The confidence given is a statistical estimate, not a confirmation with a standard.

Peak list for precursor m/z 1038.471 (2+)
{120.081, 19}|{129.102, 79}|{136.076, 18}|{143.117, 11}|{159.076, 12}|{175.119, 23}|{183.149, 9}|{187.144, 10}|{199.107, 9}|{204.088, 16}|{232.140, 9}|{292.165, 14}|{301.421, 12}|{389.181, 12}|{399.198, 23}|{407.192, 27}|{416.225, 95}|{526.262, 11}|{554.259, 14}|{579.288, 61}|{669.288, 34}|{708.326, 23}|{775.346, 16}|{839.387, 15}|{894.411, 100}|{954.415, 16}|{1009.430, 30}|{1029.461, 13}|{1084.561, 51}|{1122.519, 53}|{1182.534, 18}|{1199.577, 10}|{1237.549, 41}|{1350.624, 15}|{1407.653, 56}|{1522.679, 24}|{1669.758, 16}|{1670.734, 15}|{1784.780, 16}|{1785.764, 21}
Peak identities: y1+ (175.119), y4+ (416.225), y5+ (579.288), y6+ (708.326), y7+ (894.411), y8+ (1009.430), y9+ (1122.519), y10+ (1237.549), y11+ (1350.624), y12+ (1407.653), y13+ (1522.679), y14+ (1669.758), y15+ (1784.780), b2+ (292.165), b3+ (407.192), b4+ (554.259), b5+ (669.288), b7+ (839.387), b8+ (954.415), b10+ (1182.534), y4-NH3+ (399.198), b3-H2O+ (389.181), a4+ (526.262), parent-H2O++ (1029.461), imm. F (120.081), imm. Y (136.076)
Best candidate: KYDFDGLDLDWEYPGSR
Confidence in the match: 99%
PTMs: none
Formula: C95H130N22O31
Share of listed intensity explained: 74%
Backbone bonds with an ion: 13 of 16
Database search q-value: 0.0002
Order not fixed by the main ion series: K1-Y2, P14-S16

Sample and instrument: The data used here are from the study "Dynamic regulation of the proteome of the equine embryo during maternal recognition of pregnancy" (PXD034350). Biological source: Equus caballus. Sample details: material: embryo (conceptus). Protease: trypsin. Instrument: Q Exactive HF; fragmentation: HCD.